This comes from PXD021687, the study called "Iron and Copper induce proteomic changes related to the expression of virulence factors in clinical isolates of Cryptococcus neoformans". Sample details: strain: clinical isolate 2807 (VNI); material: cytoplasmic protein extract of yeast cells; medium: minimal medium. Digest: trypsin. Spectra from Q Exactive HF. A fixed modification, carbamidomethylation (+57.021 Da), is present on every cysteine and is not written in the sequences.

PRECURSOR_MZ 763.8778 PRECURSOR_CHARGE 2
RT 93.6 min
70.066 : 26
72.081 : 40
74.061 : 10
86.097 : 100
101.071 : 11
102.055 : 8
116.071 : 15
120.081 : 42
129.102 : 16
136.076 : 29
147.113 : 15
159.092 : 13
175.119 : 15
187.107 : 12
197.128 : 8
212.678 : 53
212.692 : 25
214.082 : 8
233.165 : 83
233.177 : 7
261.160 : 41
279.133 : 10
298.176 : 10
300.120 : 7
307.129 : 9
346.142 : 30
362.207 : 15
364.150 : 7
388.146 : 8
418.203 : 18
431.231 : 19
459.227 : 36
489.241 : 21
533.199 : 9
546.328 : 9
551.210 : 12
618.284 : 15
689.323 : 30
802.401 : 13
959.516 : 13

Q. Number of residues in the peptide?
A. 14 amino acid residues.

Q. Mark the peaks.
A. 74.061 is immonium T, 86.097 is immonium L/I, 102.055 is immonium E, 120.081 is immonium F, 175.119 is y1, 233.165 is a2, 261.160 is b2, 346.142 is int(SEF-H2O), 362.207 is b3, 364.150 is int(SEF), 418.203 is y4, 431.231 is b4-H2O, 489.241 is y5, 618.284 is y6, 689.323 is y7, 802.401 is y8

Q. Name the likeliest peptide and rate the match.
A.
1. FITSEFIAEAGADR [99%]

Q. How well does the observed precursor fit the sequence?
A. From the calculated m/z, 763.8779, an error of -0.1 ppm follows.

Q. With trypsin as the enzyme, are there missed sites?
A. Count: 0.